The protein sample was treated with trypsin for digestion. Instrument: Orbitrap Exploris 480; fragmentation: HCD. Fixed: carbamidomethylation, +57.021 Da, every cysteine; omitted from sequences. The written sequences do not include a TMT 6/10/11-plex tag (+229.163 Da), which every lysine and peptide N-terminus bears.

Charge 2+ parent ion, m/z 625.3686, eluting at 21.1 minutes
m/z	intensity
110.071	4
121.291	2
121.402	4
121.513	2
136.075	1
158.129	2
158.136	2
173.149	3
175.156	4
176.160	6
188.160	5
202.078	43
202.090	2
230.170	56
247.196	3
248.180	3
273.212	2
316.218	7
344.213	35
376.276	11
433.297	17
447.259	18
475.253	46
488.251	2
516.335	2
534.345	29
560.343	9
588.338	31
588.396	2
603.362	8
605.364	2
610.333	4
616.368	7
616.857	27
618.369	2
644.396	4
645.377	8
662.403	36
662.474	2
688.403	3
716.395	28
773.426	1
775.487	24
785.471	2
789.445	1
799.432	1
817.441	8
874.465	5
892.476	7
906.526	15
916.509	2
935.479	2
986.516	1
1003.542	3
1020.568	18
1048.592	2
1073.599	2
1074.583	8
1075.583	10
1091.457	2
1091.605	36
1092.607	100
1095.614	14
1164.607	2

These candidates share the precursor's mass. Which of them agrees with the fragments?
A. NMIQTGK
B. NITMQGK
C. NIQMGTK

Answer: A
In terms of matched b and y ions, the counts are 12 for A, 6 for B and 7 for C.

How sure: 99%
Assigned peaks: 376.28 = y1+ | 433.30 = y2+ | 534.35 = y3+ | 662.40 = y4+ | 775.49 = y5+ | 906.53 = y6+ | 344.21 = b1+ | 475.25 = b2+ | 588.34 = b3+ | 716.40 = b4+ | 817.44 = b5+ | 874.47 = b6+ | 516.34 = y3-H2O+ | 644.40 = y4-H2O+ | 645.38 = y4-NH3+ | 799.43 = b5-H2O+ | 316.22 = a1+ | 447.26 = a2+ | 560.34 = a3+ | 688.40 = a4+ | 789.45 = a5+ | 616.37 = parent-H2O++ | 616.86 = parent-NH3++ | 230.17 = cleaved tag